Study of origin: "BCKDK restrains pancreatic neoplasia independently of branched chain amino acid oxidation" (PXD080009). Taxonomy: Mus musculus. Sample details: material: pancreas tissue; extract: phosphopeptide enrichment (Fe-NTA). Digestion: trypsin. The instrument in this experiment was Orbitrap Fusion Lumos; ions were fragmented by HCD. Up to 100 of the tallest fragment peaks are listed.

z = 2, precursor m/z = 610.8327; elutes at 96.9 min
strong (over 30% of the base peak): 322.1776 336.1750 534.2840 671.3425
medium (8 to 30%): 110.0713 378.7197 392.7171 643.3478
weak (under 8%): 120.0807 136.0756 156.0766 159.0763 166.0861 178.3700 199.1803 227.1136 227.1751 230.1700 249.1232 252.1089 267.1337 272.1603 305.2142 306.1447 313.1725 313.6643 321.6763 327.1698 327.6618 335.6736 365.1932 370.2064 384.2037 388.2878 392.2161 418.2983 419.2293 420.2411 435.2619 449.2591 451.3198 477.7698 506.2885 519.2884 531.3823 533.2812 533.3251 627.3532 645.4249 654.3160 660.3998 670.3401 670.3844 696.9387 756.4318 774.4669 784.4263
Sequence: (+304.21)-DNHLLGTF
Confidence: high, 99%
Runners-up: n/a
Modifications: a TMTpro tag on the N-terminus
Chemical formula: C49[13C]7H86N12[15N]2O16
Precursor mass error: -1.1 ppm
Share of listed intensity explained: 48%
Bonds covered: 7 of 7
Protein match: Endoplasmic reticulum chaperone BiP (Hspa5, P20029)
Location: 476-483
Measured neutral mass: 1219.651 Da
Order taken from the database: none
Matched peaks: 110.0713 (H immonium); 120.0807 (F immonium); 159.0763 (int GT); 166.0861 (y1); 199.1803 (int LL-28); 227.1751 (int LL); 249.1232 (y2-18); 252.1089 (int NH); 267.1337 (y2); 272.1603 (int LGT); 305.2142 (cleaved tag); 306.1447 (y3-18); 365.1932 (int NHL); 384.2037 (b4-17^2); 392.7171 (b4^2); 419.2293 (y4-18); 420.2411 (b1); 449.2591 (b5^2); 477.7698 (b6^2); 506.2885 (a2); 519.2884 (b7-18^2); 534.2840 (b2); 643.3478 (a3); 654.3160 (b3-17); 671.3425 (b3); 756.4318 (a4); 784.4263 (b4)